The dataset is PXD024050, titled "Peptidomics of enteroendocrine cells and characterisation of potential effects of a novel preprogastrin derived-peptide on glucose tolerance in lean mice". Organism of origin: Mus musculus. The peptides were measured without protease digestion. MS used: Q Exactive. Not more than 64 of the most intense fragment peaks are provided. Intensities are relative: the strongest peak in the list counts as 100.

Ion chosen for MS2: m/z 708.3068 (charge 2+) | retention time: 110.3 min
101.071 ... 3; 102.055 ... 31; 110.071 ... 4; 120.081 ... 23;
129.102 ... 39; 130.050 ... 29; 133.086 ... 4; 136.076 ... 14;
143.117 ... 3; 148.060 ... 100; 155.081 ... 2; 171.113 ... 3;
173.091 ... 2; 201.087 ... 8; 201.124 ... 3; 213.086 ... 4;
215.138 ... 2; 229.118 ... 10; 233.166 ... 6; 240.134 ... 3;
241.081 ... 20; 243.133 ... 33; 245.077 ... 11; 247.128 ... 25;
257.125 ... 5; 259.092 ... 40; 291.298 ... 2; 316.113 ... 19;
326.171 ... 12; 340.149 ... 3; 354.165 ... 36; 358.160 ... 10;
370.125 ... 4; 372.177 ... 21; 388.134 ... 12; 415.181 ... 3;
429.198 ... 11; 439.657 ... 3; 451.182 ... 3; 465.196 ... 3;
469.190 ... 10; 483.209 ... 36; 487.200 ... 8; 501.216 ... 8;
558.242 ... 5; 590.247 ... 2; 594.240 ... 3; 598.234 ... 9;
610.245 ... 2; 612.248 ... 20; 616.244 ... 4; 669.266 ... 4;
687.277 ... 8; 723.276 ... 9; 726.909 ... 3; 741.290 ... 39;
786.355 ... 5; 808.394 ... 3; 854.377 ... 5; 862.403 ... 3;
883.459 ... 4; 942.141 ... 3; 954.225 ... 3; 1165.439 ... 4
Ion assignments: y1 +E (148.060) | y2 +V (247.128) | b2 +(pyro)-QE (241.081) | b3 +L (354.165) | b4 +E (483.209) | b5 +E (612.248) | b6 +E (741.290) | b7 +L (854.377) | y1-H2O (130.050) | y2-H2O (229.118) | y4-H2O (429.198) | y7-H2O (786.355) | b4-H2O (465.196) | b5-H2O (594.240) | b6-H2O (723.276) | a2 (213.086) | a3 (326.171) | internal AV-CO (143.117) | internal AV (171.113) | internal EA-CO (173.091) | internal EA (201.087) | internal EL-CO (215.138) | internal EL (243.133) | internal DE (245.077) | internal EE (259.092) | internal DEA (316.113) | internal ELD-H2O (340.149) | internal ELD (358.160) | internal EEE-H2O (370.125) | internal ELE (372.177) | internal EEE (388.134) | internal DEAV (415.181) | internal EELD (487.200) | internal ELEE (501.216) | immonium Q (101.071) | immonium E (102.055)
Shortlist:
- (pyro)-QELEEELDEAVE - 0.99
Mods: cyclisation to pyroglutamate on the N-terminus; Molecular formula: C59H90N12O28; Mass error: +0.2 ppm; Explained intensity: 77%; Backbone bonds with an ion: 8 of 11; From protein: Neuroendocrine convertase 2 (Pcsk2, P21661); Protein positions: 616-627